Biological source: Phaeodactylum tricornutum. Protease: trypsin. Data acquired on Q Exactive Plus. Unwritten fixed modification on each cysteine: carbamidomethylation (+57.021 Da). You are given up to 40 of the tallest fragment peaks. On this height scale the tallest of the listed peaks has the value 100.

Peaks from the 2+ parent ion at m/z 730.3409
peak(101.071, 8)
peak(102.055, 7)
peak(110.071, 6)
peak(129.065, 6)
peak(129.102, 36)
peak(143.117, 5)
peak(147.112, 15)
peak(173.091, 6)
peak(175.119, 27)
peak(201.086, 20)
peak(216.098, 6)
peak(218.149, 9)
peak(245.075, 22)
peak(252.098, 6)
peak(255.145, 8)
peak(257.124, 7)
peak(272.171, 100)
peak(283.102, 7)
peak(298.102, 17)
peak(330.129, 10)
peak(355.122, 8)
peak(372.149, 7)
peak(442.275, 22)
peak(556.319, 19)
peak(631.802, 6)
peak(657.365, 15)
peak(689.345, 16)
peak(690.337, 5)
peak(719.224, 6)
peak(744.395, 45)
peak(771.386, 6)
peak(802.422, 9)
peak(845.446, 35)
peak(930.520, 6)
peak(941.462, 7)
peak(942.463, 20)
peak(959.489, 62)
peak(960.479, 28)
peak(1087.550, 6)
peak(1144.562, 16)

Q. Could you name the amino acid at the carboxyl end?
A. R, arginine.

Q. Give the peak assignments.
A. y(1) +R (175.119), y(2) +P (272.171), y(4) +GI (442.275), y(5) +N (556.319), y(6) +T (657.365), y(7) +S (744.395), y(8) +T (845.446), y(9) +N (959.489), y(10) +Q (1087.550), y(11) +G (1144.562), b(2) +ED (245.075), y(2)-17 (255.145), y(9)-17 (942.463), b(3)-18 (298.102), b(4)-18 (355.122), a(1) (102.055), internal AG (129.065), internal NT (216.098), internal AGQ (257.124), internal DAGQ (372.149), imm. Q (101.071)

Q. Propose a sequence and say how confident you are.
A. EDAGQNTSTNGIPR
Est. probability: 0.99
Alternative assignments: none found

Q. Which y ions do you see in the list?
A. y1, y2, y4, y5, y6, y7, y8, y9, y10 and y11.